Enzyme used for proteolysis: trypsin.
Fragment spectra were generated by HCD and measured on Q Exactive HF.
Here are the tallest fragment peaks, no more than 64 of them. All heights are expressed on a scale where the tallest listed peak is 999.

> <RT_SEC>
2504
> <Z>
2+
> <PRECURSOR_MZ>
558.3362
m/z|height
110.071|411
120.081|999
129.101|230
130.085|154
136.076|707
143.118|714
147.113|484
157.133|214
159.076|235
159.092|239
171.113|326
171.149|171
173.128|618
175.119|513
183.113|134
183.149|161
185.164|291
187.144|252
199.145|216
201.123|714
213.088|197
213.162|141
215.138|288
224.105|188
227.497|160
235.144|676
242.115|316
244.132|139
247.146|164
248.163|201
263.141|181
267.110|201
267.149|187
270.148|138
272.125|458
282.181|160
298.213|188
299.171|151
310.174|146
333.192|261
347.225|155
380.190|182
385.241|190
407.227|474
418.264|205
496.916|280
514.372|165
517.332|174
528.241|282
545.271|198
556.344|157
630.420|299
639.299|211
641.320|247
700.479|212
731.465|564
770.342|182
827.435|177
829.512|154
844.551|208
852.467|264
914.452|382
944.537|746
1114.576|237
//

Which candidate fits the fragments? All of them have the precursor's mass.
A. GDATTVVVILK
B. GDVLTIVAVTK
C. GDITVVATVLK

Final answer: B, GDVLTIVAVTK. The counts of b and y ions that match are 1 for A, 9 for B and 2 for C.

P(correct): 99%
What each peak is:
147.113 y1+
248.163 y2+
347.225 y3+
418.264 y4+
517.332 y5+
630.420 y6+
731.465 y7+
844.551 y8+
272.125 b3+
129.101 y1-H2O+
130.085 y1-NH3+
244.132 a3+